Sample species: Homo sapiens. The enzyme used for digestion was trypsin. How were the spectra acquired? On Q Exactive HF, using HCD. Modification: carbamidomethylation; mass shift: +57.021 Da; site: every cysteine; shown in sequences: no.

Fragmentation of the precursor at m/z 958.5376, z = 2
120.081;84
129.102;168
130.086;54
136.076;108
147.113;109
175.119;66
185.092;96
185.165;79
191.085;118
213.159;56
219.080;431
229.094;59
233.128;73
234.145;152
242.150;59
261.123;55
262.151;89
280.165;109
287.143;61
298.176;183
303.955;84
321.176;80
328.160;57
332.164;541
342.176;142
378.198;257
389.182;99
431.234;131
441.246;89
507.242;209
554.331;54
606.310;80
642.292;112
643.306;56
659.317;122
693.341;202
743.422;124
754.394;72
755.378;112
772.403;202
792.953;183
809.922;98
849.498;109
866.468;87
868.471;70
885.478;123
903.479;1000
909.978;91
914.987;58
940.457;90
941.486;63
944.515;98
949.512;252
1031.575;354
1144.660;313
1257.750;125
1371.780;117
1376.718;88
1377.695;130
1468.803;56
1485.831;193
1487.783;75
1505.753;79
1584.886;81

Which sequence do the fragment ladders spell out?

Precursor (2+) at m/z 958.5376: neutral mass 1915.061 Da.

y fragments, read from the C-terminus, starting with one water and one proton (19.018):
y1 147.113: +128.095 = K
y2 234.145: +87.032 = S
y3 321.176: +87.031 = S
y4 378.198: +57.022 = G
y5 507.242: +129.044 = E
y6 606.310: +99.068 = V
y7 693.341: +87.031 = S
y9 903.479: +210.138 = a mass that would fit L/I + P
y10 1031.575: +128.096 = K
y11 1144.660: +113.085 = L/I
y12 1257.750: +113.090 = L/I
y13 1371.780: +114.030 = N
y14 1485.831: +114.051 = N
y15 1584.886: +99.055 = V
Last y ion to MH+: 331.18 = a gap, left open

Take a proton (1.007) as the start and read the b series from the N-terminus:
b2 219.080: +218.073 = a mass that would fit A + M(+15.99), or M + S
b3 332.164: +113.084 = L/I
b4 431.234: +99.070 = V
b6 659.317: +228.083 = a mass that would fit M + P, or N + N
b7 772.403: +113.086 = L/I
b8 885.478: +113.075 = L/I

What the steps support is [218.073 Da]LVNNLLK[210.138 Da]SVEGSSK; they leave the rest open. Leu and Ile weigh the same, so both are written L.

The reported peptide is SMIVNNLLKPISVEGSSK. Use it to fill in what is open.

SM weighs 218.073, for the gap of 218.073.
PI weighs 210.137, for the gap of 210.138.
Its calculated mass is 1915.045 Da, and the precursor gives 1915.061.

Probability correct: 99%
Fragment annotation:
147.11: y1
234.15: y2
321.18: y3
378.20: y4
507.24: y5
606.31: y6
693.34: y7
903.48: y9
1031.58: y10
1144.66: y11
1257.75: y12
1371.78: y13
1485.83: y14
743.42: y14++
1584.89: y15
792.95: y15++
849.50: y16++
219.08: b2
332.16: b3
431.23: b4
659.32: b6
772.40: b7
885.48: b8
129.10: y1-H2O
130.09: y1-NH3
1468.80: y14-NH3
642.29: b6-NH3
754.39: b7-H2O
755.38: b7-NH3
191.09: a2
185.17: internal-IV-CO
213.16: internal-IV
229.09: internal-NN
280.17: internal-PIS-H2O
298.18: internal-PIS
328.16: internal-VNN
342.18: internal-NNL
441.25: internal-IVNN